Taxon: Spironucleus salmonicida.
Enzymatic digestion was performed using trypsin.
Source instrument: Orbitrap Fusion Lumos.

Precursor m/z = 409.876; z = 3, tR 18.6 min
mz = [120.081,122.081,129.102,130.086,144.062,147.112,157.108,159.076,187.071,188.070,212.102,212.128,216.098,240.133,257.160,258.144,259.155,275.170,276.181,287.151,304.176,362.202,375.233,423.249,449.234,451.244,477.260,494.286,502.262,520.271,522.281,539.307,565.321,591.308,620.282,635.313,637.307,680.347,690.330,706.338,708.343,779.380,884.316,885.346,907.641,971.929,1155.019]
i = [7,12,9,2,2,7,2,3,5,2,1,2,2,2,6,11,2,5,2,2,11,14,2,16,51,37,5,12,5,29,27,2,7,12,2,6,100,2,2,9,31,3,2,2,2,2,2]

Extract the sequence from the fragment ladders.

For the precursor at m/z 409.876 in charge state 3+, the neutral mass is 1226.606 Da.

y series (read from the C-terminus; start 19.018, water plus a proton):
y1 147.112: +128.094 = K
y2 275.170: +128.058 = Q
y3 362.202: +87.032 = S
y4 449.234: +87.032 = S
y5 520.271: +71.037 = A
y6 591.308: +71.037 = A
y7 706.338: +115.030 = D
Delta mass, final y ion to intact peptide (MH+): 521.28 = an unresolved gap

Beginning at a proton (1.007), read the b ions from the N-terminus:
b2 304.176: +303.169 = a gap that may be F + R (this step gives no order)
b3 451.244: +147.068 = F
b4 522.281: +71.037 = A
b5 637.307: +115.026 = D
b6 708.343: +71.036 = A
b7 779.380: +71.037 = A

Together the steps give [303.169]FADAASSQK, with each open stretch written as its mass.

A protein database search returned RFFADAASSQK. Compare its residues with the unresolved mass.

- RF: calculated 303.170, observed 303.169
The peptide's calculated mass is 1226.604 Da.

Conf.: firm, 99%
Fragment ions: 120.081 Imm-F, 129.102 y1-H2O, 130.086 y1-NH3, 147.112 y1, 159.076 int. AS, 187.071 int. AD, 216.098 int. SQ, 257.160 y2-H2O, 258.144 y2-NH3, 275.170 y2, 276.181 a2, 287.151 b2-NH3, 304.176 b2, 362.202 y3, 423.249 a3, 449.234 y4, 451.244 b3, 494.286 a4, 502.262 y5-H2O, 520.271 y5, 522.281 b4, 591.308 y6, 620.282 b5-NH3, 637.307 b5, 680.347 a6, 690.330 b6-H2O, 706.338 y7, 708.343 b6, 779.380 b7